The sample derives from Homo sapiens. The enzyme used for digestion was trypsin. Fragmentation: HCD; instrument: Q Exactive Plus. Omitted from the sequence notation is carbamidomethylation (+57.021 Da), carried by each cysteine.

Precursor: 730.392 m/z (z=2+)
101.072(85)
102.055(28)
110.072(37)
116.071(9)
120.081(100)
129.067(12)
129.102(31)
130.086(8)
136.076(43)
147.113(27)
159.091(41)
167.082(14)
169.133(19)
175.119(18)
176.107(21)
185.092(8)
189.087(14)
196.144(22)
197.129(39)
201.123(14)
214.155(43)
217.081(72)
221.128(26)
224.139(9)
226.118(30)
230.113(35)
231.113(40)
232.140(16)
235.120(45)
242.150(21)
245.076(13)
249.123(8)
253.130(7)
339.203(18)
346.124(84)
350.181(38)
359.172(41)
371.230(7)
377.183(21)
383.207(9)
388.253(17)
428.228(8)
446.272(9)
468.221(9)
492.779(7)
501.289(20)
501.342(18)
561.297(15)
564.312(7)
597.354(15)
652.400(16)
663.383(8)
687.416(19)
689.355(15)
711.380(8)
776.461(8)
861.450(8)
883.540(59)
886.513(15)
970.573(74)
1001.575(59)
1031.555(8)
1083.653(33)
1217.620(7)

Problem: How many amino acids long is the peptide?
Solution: Length: 13 residues.

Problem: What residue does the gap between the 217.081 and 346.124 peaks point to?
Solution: Between the peaks lies a gap of 129.043, matching glutamate (E), for which the residue mass is 129.043.

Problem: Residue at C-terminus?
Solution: It is proline (P).

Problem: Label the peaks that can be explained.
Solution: 116.071 is y1 +P | 253.130 is y2 +H | 350.181 is y3 +P | 564.312 is y5 +TL | 663.383 is y6 +V | 776.461 is y7 +L | 1001.575 is y9 +PQ | 501.289 is y9(2+) | 217.081 is b2 +TD | 346.124 is b3 +E | 235.120 is y2-18 | 886.513 is y8-18 | 492.779 is y9-17(2+) | 189.087 is a2 | 339.203 is internal LPQ | 652.400 is internal PQLVTL | 101.072 is immonium Q | 102.055 is immonium E | 110.072 is immonium H

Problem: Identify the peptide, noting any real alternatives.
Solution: TDELPQLVTLPHP
Chance of being right: 99%

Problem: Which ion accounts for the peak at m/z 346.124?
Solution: Peak m/z 346.124 -> b3: the first 3 residues (TDE), charge 1+.